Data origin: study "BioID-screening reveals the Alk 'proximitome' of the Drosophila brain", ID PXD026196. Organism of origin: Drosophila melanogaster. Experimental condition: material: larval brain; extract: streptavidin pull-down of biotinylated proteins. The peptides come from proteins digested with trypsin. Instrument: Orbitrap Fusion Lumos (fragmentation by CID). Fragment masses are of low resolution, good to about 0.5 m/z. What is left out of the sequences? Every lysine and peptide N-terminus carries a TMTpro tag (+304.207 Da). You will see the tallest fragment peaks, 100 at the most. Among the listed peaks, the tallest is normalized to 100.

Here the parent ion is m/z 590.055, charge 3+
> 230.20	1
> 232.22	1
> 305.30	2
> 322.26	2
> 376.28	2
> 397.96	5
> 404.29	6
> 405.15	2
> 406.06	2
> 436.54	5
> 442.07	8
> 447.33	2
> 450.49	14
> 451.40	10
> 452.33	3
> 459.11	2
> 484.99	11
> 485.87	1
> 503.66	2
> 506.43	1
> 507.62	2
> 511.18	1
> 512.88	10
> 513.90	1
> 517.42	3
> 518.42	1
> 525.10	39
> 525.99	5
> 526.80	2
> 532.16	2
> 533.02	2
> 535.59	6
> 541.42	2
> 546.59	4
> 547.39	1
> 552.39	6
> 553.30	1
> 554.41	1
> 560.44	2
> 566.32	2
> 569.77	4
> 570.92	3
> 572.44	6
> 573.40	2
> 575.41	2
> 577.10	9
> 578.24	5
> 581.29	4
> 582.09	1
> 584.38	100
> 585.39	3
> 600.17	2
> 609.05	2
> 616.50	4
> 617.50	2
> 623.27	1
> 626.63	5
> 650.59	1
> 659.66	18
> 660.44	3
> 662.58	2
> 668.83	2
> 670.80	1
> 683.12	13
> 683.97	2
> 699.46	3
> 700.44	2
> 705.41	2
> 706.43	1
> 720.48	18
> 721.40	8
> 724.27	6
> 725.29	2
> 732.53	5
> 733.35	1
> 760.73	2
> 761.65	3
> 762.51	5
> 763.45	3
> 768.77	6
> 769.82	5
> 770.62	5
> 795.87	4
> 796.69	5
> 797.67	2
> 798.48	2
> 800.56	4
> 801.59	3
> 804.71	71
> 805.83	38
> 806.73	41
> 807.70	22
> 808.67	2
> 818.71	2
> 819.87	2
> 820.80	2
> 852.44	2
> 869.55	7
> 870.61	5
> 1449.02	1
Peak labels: 584.38 [precursor-H2O+++], 525.10 [b4++], 659.66 [b7++], 720.48 [y4], 683.12 [y7++], 577.10 [y5++], 721.40 [y4 isotope], 404.29 [b1], 626.63 [y6++], 616.50 [b3], 517.42 [b2], 566.32 [y2], 405.15 [b1 isotope], 617.50 [b3 isotope], 518.42 [b2 isotope]
Best match: VLVKPGDK [99%]
PTMs: only the fixed ones; Formula: C63[13C]21H145N13[15N]6O20; Bond coverage: 6 of 7; Protein match: GM14617p (Mccc1, Q9V9T5); Protein positions: 637-644; Organism: Drosophila melanogaster; Neutral mass: 1767.143 Da